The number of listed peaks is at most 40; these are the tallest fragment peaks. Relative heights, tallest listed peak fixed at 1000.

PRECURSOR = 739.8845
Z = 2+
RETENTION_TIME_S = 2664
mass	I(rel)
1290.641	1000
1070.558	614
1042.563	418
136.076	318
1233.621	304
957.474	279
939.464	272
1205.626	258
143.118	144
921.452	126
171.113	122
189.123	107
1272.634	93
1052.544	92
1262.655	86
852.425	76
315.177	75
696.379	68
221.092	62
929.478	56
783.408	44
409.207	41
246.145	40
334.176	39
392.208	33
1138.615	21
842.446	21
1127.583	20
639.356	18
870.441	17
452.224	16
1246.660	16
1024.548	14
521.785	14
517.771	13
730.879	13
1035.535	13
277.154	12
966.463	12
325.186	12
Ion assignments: y2 189.123, y3 246.145, y4 409.207, b3 315.177, b7 639.356, b8 696.379, b9 783.408, b9^2 392.208, b10 870.441, b11 957.474, b12 1070.558, b13 1233.621, b14 1290.641, y2-18 171.113, b5-17 452.224, b10-18 852.425, b11-18 939.464, b12-18 1052.544, b14-18 1272.634, a10 842.446, a11 929.478, a12 1042.563, a13 1205.626, a14 1262.655, precursor-18^2 730.879, internal YG 221.092, internal LY 277.154, internal PGGL 325.186, internal LYG 334.176, Y immonium 136.076
ID: SARPGGLGSSSLYGLG - very high, 99%
Molecular formula: C63H103N19O22; Theoretical neutral mass: 1477.7525 Da; Precursor mass error: +1.3 ppm; Share of listed intensity explained: 92%; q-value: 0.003; Neutral mass: 1477.754 Da; Residues the ladder does not order: S1-R3, P4-L7, L15-G16

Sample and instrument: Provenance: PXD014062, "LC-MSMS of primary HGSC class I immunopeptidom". organism=Homo sapiens. Survey of the MHC class I immunopeptidome of primary high-grade serous ovarian cancer tumors to find tumor-specific antigens, including those from non-exonic and aberrantly expressed sequences. Each tumor was analysed separately, with some tumors injected twice; there are no treatment or control groups. Sample details: material: ovarian tumor tissue; clinical group: high-grade serous ovarian carcinoma; extract: MHC class I immunoprecipitated peptides (W6/32). Enzyme: none (no digestion step). Acquired on Q Exactive HF.